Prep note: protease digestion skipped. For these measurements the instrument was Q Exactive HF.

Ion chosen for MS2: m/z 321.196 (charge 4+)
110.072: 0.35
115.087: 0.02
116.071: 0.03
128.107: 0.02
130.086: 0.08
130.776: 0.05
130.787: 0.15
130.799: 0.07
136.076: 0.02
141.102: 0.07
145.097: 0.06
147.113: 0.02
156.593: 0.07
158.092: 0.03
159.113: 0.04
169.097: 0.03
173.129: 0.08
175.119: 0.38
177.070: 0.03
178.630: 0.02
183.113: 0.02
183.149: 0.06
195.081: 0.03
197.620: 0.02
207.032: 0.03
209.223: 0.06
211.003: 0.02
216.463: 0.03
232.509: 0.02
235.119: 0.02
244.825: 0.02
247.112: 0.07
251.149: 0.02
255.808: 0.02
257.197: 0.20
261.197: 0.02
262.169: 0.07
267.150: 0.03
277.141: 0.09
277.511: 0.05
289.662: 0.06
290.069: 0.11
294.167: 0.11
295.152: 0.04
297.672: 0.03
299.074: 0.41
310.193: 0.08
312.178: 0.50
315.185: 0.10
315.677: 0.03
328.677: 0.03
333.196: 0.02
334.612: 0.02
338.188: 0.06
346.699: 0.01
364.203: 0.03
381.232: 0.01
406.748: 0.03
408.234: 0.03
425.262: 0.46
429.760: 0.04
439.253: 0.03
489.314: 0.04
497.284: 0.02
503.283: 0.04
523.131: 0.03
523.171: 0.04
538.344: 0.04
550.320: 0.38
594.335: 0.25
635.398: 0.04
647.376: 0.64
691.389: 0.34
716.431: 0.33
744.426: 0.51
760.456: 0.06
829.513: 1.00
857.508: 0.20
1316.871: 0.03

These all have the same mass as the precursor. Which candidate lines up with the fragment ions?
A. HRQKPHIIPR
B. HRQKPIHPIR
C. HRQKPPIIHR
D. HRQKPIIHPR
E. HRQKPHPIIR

Option: C; peptide: HRQKPPIIHR. Count of matched b and y ions: 7 for A, 8 for B, 13 for C, 8 for D and 7 for E.

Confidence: high
Peak annotations: 829.513 a(7), 647.376 b(5), 744.426 b(6), 312.178 y(2), 425.262 y(3), 175.119 y(1), 550.320 b(4), 110.072 imm(H), 716.431 a(6), 857.508 b(7), 294.167 b(2), 315.185 b(5)-H2O 2+, 277.141 b(2)-NH3, 156.593 y(2) 2+, 538.344 y(4), 635.398 y(5), 295.152 y(2)-NH3, 158.092 y(1)-NH3, 216.463 b(5) 3+, 267.150 b(4)-NH3 2+, 315.677 b(5)-NH3 2+, 364.203 b(6)-NH3 2+, 408.234 y(3)-NH3, 244.825 y(6) 3+, 251.149 int(IH)